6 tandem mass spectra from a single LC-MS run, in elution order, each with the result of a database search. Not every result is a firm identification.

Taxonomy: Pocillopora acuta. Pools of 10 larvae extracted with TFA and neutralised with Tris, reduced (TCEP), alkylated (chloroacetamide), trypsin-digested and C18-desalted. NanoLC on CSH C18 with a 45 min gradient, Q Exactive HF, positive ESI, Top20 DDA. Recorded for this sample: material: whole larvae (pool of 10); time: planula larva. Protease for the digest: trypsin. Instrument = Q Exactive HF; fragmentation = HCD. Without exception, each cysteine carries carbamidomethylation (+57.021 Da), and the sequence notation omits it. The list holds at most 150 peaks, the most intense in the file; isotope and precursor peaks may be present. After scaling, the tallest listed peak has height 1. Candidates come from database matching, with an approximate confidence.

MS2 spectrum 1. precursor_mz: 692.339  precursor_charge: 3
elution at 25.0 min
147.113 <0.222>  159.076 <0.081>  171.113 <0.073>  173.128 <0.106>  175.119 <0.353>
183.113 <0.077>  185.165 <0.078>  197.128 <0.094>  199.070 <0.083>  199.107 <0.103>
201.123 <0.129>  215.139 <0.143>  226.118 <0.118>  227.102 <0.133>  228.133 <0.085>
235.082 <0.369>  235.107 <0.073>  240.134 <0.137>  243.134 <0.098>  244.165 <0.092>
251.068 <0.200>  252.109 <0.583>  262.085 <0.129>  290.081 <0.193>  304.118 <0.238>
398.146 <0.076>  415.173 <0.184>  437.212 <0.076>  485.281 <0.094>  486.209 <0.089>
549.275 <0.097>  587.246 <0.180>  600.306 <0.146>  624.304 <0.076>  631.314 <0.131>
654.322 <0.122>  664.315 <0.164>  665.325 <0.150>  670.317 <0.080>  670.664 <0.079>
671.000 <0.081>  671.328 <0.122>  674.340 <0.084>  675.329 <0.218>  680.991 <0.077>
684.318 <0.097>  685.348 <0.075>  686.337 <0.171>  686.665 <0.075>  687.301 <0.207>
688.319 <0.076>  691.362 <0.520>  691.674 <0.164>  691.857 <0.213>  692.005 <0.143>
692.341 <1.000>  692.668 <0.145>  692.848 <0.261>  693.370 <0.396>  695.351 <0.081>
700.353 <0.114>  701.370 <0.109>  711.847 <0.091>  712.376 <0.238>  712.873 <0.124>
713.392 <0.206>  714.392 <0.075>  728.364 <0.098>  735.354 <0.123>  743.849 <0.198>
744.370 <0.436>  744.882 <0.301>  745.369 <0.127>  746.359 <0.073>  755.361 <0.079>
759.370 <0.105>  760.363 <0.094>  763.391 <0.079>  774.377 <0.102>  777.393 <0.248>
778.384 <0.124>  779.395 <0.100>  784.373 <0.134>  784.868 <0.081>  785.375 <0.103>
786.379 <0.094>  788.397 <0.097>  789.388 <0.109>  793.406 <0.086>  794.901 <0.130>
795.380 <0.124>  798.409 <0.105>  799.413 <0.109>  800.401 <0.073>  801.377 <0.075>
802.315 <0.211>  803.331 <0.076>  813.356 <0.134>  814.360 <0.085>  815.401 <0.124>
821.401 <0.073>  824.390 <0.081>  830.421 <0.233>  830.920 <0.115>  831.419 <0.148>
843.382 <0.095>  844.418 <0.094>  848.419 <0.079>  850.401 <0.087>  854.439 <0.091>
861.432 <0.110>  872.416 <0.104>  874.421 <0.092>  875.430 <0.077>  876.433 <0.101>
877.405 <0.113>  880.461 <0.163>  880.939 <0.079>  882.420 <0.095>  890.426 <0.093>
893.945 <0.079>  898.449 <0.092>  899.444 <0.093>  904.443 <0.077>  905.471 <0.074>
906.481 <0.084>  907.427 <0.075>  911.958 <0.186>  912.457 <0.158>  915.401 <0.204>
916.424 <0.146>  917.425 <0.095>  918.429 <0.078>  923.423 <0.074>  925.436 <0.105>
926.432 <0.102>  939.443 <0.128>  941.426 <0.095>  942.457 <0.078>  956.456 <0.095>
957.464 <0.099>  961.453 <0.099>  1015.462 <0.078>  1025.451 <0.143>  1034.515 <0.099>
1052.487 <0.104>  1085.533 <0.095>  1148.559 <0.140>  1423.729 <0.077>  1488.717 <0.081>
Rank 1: NHYATPEINEKLDM[Oxidation]LNR picked at isotope +1
Certainty: almost certain, 99%
Matched intensity: 34%
Peak labels:
mz,ion
692.341,prec(3+) 13C
252.109,b2
744.370,y12(2+)
235.082,b2-NH3
175.119,y1
777.393,y6
712.376,y12-CH4SO(2+)
830.421,y14(2+)
713.392,y6-CH4SO
911.958,y15(2+)
415.173,b3
587.246,b5
686.337,prec-NH3(3+)
664.315,y5
912.457,y15(2+) 13C
831.419,y14(2+) 13C2
600.306,y5-CH4SO
692.005,prec(3+)
1148.559,y9
813.356,b7
794.901,y13(2+)
712.873,y12-CH4SO(2+) 13C
830.920,y14(2+) 13C
759.370,y6-H2O
1034.515,y8
684.318,b6
549.275,y4
941.426,b16-H2O(2+)
485.281,y4-CH4SO
760.363,y6-NH3
486.209,b4
814.360,b7 13C
906.481,y7 13C
398.146,b3-NH3
714.392,y6-CH4SO 13C
905.471,y7
821.401,y14-H2O(2+)

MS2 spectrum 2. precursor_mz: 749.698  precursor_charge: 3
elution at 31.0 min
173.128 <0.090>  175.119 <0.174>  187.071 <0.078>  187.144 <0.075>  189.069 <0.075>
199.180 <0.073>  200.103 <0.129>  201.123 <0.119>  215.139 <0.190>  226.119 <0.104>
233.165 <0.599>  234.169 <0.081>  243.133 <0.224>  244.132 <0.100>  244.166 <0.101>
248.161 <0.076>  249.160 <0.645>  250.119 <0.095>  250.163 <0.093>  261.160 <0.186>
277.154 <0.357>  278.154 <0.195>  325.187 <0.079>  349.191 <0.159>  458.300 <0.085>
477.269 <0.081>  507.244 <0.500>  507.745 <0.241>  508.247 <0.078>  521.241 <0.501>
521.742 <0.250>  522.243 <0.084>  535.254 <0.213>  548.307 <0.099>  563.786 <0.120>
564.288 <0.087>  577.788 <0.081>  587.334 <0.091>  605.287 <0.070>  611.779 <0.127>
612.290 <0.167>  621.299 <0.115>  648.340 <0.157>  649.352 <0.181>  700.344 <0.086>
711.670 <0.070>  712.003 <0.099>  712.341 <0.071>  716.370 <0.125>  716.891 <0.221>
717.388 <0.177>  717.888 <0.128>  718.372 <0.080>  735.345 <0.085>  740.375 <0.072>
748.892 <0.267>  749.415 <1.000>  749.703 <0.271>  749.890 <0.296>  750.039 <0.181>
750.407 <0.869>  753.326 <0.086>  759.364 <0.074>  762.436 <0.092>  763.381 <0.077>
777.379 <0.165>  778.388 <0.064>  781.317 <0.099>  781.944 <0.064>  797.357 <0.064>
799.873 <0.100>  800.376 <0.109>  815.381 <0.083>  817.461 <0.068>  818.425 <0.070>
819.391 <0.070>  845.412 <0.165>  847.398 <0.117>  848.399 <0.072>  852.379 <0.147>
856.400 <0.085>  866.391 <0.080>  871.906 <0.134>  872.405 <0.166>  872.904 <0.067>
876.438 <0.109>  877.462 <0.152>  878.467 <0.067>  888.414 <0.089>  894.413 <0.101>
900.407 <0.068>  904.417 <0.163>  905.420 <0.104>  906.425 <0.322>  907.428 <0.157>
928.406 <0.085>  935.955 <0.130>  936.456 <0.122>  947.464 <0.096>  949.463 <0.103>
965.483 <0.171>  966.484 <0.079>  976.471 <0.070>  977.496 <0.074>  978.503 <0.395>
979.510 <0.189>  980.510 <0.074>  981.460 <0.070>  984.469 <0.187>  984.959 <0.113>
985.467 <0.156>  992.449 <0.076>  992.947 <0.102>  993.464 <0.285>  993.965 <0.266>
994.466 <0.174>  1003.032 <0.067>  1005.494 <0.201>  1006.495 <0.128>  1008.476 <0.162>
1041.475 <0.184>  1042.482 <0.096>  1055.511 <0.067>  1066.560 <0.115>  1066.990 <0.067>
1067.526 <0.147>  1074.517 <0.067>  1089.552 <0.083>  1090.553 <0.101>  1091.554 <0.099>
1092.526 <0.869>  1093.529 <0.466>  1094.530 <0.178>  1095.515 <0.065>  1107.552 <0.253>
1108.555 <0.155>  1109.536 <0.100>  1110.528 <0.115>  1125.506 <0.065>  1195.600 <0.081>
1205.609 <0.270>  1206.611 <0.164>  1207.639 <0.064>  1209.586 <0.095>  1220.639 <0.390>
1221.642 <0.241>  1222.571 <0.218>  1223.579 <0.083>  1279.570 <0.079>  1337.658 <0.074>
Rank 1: LFDKNNDGHISVEELGEAMK picked at isotope +1
Certainty: almost certain, 99%
Matched intensity: 38%
Peak labels:
mz,ion
1092.526,y10
233.165,a2
521.241,b9(2+)
1093.529,y10 13C
906.425,y8
993.464,y18(2+)
1205.609,y11
993.965,y18(2+) 13C
521.742,b9(2+) 13C
535.254,y5
1005.494,y9
278.154,y2
984.469,y18-H2O(2+)
261.160,b2
1041.475,b9
1094.530,y10 13C2
994.466,y18(2+) 13C2
612.290,b11-H2O(2+)
872.405,y16(2+) 13C
777.379,y7
1206.611,y11 13C
904.417,b8
349.191,y3
648.340,y6
907.428,y8 13C
871.906,y16(2+)
935.955,y17(2+)
1006.495,y9 13C
936.456,y17(2+) 13C
847.398,b7
621.299,b11(2+)
800.376,b14(2+) 13C
905.420,b8 13C
244.132,b4-NH3(2+)
799.873,b14(2+)
712.003,y19(3+) 13C
1042.482,b9 13C
888.414,y8-H2O
700.344,y13(2+)
522.243,b9(2+) 13C2
234.169,a2 13C
577.788,b10(2+)
759.364,y7-H2O
848.399,b7 13C
712.341,y19(3+) 13C2
711.670,y19(3+)
872.904,y16(2+) 13C2
1074.517,y10-H2O
1066.990,y19(2+)
778.388,y7 13C

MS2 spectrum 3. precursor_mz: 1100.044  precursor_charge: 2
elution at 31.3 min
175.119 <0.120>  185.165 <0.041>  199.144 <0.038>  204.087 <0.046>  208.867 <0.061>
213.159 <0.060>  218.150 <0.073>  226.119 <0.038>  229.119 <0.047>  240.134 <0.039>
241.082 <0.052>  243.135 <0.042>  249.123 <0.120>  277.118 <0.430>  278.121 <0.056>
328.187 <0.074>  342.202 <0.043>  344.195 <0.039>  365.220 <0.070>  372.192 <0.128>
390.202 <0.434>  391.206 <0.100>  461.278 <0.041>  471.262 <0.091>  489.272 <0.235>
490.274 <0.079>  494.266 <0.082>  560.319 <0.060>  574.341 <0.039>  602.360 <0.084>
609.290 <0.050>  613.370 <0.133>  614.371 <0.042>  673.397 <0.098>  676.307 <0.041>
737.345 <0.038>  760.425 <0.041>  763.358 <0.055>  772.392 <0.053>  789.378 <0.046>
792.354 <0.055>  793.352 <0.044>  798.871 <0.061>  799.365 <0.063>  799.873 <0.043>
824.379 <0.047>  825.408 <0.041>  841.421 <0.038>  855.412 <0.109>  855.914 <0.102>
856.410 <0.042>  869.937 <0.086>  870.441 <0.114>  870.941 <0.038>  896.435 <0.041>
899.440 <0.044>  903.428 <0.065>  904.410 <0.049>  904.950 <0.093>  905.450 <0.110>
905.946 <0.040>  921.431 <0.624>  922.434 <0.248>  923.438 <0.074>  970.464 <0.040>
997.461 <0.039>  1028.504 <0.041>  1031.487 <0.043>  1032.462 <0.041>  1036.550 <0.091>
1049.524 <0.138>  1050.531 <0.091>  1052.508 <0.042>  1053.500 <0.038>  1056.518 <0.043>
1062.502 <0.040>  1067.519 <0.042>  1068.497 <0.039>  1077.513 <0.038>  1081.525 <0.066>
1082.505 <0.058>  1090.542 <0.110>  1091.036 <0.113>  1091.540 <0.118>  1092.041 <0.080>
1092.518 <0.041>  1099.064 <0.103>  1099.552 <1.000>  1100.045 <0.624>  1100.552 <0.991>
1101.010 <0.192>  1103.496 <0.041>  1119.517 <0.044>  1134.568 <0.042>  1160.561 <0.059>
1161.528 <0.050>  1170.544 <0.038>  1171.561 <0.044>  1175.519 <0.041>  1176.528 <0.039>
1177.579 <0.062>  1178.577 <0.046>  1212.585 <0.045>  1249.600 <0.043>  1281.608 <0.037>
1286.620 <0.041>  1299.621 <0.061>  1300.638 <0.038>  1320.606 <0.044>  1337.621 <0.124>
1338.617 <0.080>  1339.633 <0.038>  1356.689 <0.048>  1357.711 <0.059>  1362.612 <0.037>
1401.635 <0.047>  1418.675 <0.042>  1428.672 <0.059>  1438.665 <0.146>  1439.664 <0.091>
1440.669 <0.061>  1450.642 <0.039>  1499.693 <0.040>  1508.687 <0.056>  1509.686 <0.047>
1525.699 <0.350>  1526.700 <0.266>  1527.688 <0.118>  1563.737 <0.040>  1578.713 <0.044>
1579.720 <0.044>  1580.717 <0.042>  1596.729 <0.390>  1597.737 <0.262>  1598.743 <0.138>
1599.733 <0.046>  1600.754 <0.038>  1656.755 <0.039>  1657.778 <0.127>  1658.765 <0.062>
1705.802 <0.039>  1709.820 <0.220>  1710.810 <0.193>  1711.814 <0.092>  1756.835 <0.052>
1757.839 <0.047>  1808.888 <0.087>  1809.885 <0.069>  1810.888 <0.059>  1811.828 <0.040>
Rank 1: EFIVLASTCQKPSQDEFAK picked at isotope +1
Certainty: almost certain, 99%
Matched intensity: 71%
Peak labels:
mz,ion
1099.552,prec(2+)
1100.552,prec(2+) 13C2
1100.045,prec(2+) 13C
921.431,y8
390.202,b3
277.118,b2
1596.729,y14
1525.699,y13
1526.700,y13 13C
1597.737,y14 13C
922.434,y8 13C
489.272,b4
1709.820,y15
1710.810,y15 13C
1438.665,y12
1049.524,y9
1598.743,y14 13C2
372.192,b3-H2O
1337.621,y11
249.123,a2
1091.540,prec-H2O(2+) 13C2
1091.036,prec-H2O(2+) 13C
1090.542,prec-H2O(2+)
905.450,y16(2+) 13C
855.412,y15(2+)
855.914,y15(2+) 13C
391.206,b3 13C
673.397,b6
904.950,y16(2+)
1711.814,y15 13C2
1050.531,y9 13C
1439.664,y12 13C
471.262,b4-H2O
1808.888,y16
602.360,b5
494.266,y4
1338.617,y11 13C
1092.041,prec-H2O(2+) 13C3
490.274,b4 13C
923.438,y8 13C2
218.150,y2
365.220,y3
1809.885,y16 13C
903.428,y8-H2O
1177.579,y10
1440.669,y12 13C2
798.871,y14(2+)
213.159,internal-IV
1810.888,y16 13C2
1160.561,y10-NH3
278.121,b2 13C
1508.687,y13-NH3
763.358,y13(2+)
609.290,y5
904.410,y8-NH3
1356.689,b12-H2O
1509.686,y13-NH3 13C
824.379,y7
1599.733,y14 13C3
1178.577,y10 13C
1578.713,y14-H2O
1579.720,y14-H2O 13C
1320.606,y11-NH3
856.410,y15(2+) 13C2
1580.717,y14-H2O 13C2
896.435,y16-NH3(2+)
760.425,b7
185.165,internal-IV-CO
461.278,a4
905.946,y16(2+) 13C2
737.345,y6

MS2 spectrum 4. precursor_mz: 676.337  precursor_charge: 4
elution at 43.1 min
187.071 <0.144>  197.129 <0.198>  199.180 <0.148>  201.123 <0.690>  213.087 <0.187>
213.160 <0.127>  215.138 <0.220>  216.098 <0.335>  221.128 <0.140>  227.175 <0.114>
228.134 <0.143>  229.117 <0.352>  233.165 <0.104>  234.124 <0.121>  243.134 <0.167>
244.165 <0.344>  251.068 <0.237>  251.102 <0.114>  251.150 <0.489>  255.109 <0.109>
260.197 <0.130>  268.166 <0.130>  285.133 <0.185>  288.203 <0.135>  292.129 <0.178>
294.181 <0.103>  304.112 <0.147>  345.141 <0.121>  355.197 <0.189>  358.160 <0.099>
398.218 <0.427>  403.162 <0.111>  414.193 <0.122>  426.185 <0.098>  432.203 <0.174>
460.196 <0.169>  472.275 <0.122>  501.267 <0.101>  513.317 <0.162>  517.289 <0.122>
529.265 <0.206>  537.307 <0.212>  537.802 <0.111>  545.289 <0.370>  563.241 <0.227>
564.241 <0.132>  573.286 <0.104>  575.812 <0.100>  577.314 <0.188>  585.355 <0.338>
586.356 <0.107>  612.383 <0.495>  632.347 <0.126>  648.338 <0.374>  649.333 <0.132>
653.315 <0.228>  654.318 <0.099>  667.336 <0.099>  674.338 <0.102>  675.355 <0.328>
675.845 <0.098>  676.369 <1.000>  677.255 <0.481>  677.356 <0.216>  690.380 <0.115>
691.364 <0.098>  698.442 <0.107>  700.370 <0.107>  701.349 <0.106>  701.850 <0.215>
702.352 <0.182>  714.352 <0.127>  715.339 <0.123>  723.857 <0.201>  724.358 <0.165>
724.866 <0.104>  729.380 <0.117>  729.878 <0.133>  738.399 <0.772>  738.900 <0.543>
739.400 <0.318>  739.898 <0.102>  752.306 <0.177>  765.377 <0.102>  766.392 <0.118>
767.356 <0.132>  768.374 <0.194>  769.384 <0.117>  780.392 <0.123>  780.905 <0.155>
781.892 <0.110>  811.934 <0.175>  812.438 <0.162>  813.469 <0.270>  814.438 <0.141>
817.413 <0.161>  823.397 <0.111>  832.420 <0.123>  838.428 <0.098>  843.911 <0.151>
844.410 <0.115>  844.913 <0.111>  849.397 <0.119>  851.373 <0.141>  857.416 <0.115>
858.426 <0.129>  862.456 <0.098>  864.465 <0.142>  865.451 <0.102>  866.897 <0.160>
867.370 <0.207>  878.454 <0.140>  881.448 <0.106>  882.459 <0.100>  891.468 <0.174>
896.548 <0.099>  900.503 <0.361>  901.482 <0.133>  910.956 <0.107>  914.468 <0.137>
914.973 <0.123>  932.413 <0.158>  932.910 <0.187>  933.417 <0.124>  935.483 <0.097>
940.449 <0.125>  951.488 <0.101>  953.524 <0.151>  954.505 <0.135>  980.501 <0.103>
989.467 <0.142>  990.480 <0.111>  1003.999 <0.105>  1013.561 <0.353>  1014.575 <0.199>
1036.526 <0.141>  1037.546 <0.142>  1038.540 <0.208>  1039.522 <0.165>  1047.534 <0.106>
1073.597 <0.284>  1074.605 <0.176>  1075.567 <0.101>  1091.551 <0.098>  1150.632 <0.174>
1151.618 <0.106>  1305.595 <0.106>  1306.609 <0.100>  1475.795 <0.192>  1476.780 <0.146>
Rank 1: GSQYQIGENTFPDLHSIIDFYKK picked at isotope +2
Certainty: about even, 45%
Other candidates: GSQYQIGEN[Deamidated]TFPDLHSIIDFYKK picked at isotope +1, less likely, 15%
Either deamidation, or the instrument picked a heavier isotope.
Peak labels under the best match:
mz,ion
738.399,y12(2+)
738.900,y12(2+) 13C
398.218,y6-H2O(2+)
1013.561,y8
739.400,y12(2+) 13C2
1475.795,y12
811.934,y13(2+)
1150.632,y9
812.438,y13(2+) 13C
729.878,y12-NH3(2+)
632.347,y10(2+)
234.124,y5(3+)
729.380,y12-H2O(2+)
255.109,b3-H2O
700.370,y5
910.956,y15-NH3(2+)
1305.595,b12-NH3
739.898,y12(2+) 13C3
575.812,y9(2+)
1306.609,b12-NH3 13C
862.456,y14(2+)

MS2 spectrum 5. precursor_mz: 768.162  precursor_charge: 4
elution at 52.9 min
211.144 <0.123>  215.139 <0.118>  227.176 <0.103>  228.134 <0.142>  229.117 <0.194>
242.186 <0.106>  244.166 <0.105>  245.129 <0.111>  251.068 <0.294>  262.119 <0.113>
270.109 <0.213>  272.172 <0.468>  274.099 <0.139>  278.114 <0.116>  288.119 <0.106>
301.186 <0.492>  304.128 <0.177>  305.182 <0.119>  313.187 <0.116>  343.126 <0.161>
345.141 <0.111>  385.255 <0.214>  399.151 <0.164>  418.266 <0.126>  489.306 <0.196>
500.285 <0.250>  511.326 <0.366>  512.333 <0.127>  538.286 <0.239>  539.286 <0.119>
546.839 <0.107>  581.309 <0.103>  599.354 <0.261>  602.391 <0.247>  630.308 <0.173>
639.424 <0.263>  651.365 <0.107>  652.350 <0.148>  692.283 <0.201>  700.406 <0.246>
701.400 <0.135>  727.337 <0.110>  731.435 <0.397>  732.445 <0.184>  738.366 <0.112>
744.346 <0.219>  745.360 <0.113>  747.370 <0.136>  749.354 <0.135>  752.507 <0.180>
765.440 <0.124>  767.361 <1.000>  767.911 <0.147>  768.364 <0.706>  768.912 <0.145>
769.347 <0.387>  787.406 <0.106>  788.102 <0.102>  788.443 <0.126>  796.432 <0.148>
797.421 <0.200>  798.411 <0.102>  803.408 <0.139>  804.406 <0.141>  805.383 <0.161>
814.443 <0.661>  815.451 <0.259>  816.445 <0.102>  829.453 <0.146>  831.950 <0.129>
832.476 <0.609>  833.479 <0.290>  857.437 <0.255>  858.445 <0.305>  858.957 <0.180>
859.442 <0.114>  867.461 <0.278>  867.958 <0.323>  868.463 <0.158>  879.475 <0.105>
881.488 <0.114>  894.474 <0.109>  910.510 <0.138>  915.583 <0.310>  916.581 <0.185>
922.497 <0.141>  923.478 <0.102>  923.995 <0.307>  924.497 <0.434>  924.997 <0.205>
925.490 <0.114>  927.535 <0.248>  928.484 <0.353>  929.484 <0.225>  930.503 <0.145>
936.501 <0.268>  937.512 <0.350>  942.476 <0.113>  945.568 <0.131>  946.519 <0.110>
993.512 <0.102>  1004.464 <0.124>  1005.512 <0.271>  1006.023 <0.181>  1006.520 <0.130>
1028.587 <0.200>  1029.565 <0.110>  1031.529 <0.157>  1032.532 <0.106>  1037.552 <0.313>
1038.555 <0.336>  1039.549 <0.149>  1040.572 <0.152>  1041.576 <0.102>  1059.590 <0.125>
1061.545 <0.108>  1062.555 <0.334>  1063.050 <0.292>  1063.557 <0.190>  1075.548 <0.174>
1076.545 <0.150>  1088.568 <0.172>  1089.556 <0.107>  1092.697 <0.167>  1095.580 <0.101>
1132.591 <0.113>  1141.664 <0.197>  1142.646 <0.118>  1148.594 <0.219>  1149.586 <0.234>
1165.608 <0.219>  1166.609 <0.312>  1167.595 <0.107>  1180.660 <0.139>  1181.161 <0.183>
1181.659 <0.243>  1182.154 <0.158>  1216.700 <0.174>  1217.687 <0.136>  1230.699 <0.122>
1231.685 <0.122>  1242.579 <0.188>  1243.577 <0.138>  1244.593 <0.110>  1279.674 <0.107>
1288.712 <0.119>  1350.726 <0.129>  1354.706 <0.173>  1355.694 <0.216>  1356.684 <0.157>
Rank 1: IKPLNEASDIETHLTALYNLTELALASK picked at isotope +1
Certainty: more likely than not, 65%
Other candidates: IKPLNEASDIETHLTALYN[Deamidated]LTELALASK, less likely, 15%; IKPLN[Deamidated]EASDIETHLTALYNLTELALASK, less likely, 5%
Either deamidation, or the instrument picked a heavier isotope.
Peak labels under the best match:
mz,ion
832.476,y8
924.497,b17(2+) 13C
731.435,y7
1062.555,b19(2+)
867.958,b16(2+) 13C
923.995,b17(2+)
858.445,b16-H2O(2+)
1063.050,b19(2+) 13C
833.479,y8 13C
867.461,b16(2+)
1005.512,b18(2+)
927.535,y9-H2O
602.391,y6
924.997,b17(2+) 13C2
489.306,y5
1063.557,b19(2+) 13C2
732.445,y7 13C
858.957,b16-NH3(2+)
868.463,b16(2+) 13C2
945.568,y9
831.950,b15(2+)
418.266,y4
1059.590,y10
305.182,y3
242.186,b2

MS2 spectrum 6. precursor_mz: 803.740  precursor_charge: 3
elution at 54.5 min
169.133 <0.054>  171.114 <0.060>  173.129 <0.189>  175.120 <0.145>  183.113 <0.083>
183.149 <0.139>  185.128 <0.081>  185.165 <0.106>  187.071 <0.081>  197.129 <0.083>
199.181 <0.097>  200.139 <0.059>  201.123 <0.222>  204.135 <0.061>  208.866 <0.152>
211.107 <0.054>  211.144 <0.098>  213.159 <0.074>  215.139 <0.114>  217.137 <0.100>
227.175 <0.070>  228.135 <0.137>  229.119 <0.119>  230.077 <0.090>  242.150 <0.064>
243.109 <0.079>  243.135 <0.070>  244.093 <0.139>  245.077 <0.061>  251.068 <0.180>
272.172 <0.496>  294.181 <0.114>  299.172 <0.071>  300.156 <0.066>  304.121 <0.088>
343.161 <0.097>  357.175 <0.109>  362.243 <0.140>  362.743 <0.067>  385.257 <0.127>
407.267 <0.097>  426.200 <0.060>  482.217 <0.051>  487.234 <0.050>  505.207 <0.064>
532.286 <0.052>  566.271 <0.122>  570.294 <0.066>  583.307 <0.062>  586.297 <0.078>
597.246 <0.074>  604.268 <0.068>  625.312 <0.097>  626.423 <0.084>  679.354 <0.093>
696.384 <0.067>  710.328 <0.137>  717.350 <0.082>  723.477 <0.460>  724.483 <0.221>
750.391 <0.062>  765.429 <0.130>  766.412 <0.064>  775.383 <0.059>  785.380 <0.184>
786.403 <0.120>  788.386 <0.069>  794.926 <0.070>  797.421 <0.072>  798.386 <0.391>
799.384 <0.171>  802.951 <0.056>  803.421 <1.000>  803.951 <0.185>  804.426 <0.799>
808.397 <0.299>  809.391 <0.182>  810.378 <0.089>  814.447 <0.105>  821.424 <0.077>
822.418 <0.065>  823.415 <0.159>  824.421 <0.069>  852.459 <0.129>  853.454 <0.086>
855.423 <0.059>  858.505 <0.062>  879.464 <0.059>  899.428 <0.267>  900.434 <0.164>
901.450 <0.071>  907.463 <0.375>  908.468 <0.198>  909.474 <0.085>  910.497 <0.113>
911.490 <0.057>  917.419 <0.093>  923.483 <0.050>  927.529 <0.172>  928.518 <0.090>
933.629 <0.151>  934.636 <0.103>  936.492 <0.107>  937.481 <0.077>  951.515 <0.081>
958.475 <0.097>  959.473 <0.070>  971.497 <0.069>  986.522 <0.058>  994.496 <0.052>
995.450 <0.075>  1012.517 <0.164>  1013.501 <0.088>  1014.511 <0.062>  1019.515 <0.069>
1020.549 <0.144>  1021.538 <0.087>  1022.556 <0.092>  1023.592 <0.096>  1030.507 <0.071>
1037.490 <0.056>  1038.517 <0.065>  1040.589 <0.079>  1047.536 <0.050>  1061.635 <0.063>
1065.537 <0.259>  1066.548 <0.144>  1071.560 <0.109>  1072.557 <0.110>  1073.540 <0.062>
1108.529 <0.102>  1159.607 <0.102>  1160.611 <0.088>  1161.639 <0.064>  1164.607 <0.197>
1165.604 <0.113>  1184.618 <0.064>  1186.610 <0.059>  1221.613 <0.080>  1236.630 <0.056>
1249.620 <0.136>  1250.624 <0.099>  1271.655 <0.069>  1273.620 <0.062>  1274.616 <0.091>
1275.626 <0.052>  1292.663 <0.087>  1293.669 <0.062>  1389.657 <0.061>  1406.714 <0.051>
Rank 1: NVQHSLEVINDFLTPMEFFK picked at isotope +1
Certainty: almost certain, 99%
Matched intensity: 19%
Peak labels:
mz,ion
798.386,y6
907.463,b8
808.397,b7
899.428,y7
908.468,b8 13C
799.384,y6 13C
900.434,y7 13C
1012.517,y8
1020.549,b9
1249.620,b11
566.271,b5
294.181,y2
1250.624,b11 13C
343.161,internal-IND
625.312,b11(2+)
679.354,b6
1274.616,y10
909.474,b8 13C2
570.294,y4
879.464,a8
1275.626,y10 13C